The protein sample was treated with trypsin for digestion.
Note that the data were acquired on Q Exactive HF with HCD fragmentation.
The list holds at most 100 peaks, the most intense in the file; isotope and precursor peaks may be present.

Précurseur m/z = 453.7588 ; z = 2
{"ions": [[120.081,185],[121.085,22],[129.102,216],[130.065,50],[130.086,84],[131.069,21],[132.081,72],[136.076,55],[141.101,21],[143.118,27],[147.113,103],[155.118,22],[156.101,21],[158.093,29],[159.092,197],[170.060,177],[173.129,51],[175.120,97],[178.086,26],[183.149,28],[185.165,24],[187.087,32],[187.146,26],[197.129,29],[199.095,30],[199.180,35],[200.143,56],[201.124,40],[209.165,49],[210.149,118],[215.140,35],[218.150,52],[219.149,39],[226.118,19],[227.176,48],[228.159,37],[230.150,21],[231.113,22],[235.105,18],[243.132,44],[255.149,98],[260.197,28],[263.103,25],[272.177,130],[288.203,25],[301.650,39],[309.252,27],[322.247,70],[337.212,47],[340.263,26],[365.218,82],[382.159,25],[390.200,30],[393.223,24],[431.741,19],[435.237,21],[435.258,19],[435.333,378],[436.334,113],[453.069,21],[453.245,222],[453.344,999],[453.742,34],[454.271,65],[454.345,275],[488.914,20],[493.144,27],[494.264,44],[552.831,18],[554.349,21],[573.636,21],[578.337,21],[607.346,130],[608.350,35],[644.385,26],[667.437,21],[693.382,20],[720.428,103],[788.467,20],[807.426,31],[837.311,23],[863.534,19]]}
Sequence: WLLEFAK
Assignment confidence: firm
Modifications: none; Bond coverage: 6 of 6; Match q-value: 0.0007; Precursor neutral mass: 905.503 Da
Matched peaks:
147.113: y1
218.150: y2
365.218: y3
494.264: y4
607.346: y5
720.428: y6
129.102: y1-H2O
130.086: y1-NH3
201.124: y2-NH3
272.177: a2
390.200: internal LEF
120.081: Imm-F
159.092: Imm-W
121.085: Imm-F 13C
608.350: y5 13C